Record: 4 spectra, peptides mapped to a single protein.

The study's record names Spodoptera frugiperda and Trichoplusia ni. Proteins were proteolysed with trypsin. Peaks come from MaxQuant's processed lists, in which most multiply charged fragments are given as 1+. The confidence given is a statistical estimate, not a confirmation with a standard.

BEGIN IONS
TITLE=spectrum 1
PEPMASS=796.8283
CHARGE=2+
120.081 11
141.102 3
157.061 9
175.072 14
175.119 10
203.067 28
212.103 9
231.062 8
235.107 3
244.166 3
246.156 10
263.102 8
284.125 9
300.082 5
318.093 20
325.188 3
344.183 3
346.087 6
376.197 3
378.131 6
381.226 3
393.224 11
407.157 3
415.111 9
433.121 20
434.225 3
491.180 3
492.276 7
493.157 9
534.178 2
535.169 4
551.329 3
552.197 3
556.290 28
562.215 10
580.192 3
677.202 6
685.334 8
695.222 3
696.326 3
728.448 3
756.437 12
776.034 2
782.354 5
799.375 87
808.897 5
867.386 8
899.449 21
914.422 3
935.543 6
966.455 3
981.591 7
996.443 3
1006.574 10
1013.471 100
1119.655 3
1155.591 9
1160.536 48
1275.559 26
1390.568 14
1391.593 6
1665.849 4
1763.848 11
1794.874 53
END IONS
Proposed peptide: SDDDFDVNEYFAR [0.99]
Peak assignments: 120.081: imm. F; 175.072: a2; 175.119: y1; 203.067: b2; 231.062: internal-DD; 235.107: internal-DF-CO; 246.156: y2; 263.102: internal-DF; 300.082: b3-H2O; 318.093: b3; 346.087: internal-DDD; 376.197: y3-NH3; 378.131: internal-DDF; 393.224: y3; 407.157: internal-NEY; 415.111: b4-H2O; 433.121: b4; 493.157: internal-DDDF; 552.197: a5; 556.290: y4; 580.192: b5; 677.202: b6-H2O; 685.334: y5; 695.222: b6; 782.354: y6-NH3; 799.375: y6; 996.443: y8-NH3; 1013.471: y8; 1160.536: y9; 1275.559: y10

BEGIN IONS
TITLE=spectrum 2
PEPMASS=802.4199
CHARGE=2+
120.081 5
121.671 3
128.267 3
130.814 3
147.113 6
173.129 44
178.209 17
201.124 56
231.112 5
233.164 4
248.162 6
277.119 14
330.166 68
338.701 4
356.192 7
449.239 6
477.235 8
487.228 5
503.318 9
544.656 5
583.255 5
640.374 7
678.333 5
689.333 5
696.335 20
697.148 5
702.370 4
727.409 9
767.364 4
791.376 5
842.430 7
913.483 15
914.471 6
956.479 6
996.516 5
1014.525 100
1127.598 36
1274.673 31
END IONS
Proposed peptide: SLEFITADSHALATK [0.99]
Peak assignments: 120.081: imm. F; 147.113: y1; 173.129: a2; 201.124: b2; 248.162: y2; 277.119: internal-EF; 330.166: b3; 449.239: a4; 477.235: b4; 503.318: y5; 640.374: y6; 702.370: y13++; 727.409: y7; 842.430: y8; 913.483: y9; 996.516: y10-H2O; 1014.525: y10; 1127.598: y11; 1274.673: y12

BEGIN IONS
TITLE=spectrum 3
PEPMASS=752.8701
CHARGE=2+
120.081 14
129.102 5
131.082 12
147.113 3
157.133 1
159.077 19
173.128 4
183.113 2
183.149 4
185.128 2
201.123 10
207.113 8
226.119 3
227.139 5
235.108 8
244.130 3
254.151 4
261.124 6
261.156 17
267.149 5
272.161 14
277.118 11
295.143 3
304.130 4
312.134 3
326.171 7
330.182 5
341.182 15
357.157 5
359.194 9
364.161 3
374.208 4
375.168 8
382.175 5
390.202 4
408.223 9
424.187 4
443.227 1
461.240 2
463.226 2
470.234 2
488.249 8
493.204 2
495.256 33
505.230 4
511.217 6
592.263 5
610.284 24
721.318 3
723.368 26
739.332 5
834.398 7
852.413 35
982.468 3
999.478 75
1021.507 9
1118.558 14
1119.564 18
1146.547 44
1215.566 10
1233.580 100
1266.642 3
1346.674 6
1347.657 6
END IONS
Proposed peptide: SAISFFELDSFNK [0.99]
Peak assignments: 120.081: imm. F; 129.102: y1-H2O; 131.082: a2; 147.113: y1; 157.133: internal-AI-CO; 159.077: b2; 173.128: internal-IS-CO; 183.113: internal-IS-H2O; 185.128: internal-AI; 201.123: internal-IS; 207.113: internal-SF-CO; 235.108: internal-SF; 244.130: y2-NH3; 254.151: b3-H2O; 261.156: y2; 267.149: internal-FF-CO; 272.161: b3; 277.118: internal-FE; 295.143: internal-FF; 341.182: b4-H2O; 359.194: b4; 382.175: internal-SFF; 390.202: internal-FEL; 408.223: y3; 424.187: internal-FFE; 488.249: b5-H2O; 495.256: y4; 505.230: internal-FELD; 511.217: internal-SFFE; 610.284: y5; 723.368: y6; 834.398: y7-H2O; 852.413: y7; 999.478: y8; 1146.547: y9; 1215.566: y10-H2O; 1233.580: y10; 1346.674: y11

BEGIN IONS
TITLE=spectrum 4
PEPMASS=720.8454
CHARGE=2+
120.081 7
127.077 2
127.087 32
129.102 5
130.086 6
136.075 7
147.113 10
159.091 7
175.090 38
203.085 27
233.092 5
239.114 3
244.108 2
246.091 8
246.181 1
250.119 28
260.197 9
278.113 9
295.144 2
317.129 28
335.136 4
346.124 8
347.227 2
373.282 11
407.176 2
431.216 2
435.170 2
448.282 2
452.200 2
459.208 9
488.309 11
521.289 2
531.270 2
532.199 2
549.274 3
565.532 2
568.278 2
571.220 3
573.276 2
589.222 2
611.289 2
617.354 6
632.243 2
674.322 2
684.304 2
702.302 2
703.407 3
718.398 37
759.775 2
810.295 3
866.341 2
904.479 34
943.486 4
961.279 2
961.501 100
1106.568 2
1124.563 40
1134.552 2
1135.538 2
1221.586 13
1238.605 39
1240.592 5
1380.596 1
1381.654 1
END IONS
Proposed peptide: AMNYGWTEDLLK [0.99]
Peak assignments: 129.102: y1-H2O; 130.086: y1-NH3; 136.075: imm. Y; 147.113: y1; 159.091: imm. W; 175.090: a2; 203.085: b2; 244.108: internal-GW; 246.091: internal-MN; 250.119: internal-NY-CO; 260.197: y2; 278.113: internal-NY; 317.129: b3; 335.136: internal-NYG; 346.124: internal-TED; 373.282: y3; 459.208: internal-TEDL; 488.309: y4; 611.289: y10-NH3++; 617.354: y5; 718.398: y6; 904.479: y7; 943.486: y8-H2O; 961.501: y8; 1124.563: y9; 1221.586: y10-NH3; 1238.605: y10

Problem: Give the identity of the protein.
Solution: Uncharacterized protein LOC113508942 isoform X1 (LOC113508942, A0A7E5X5Q3, Trichoplusia ni).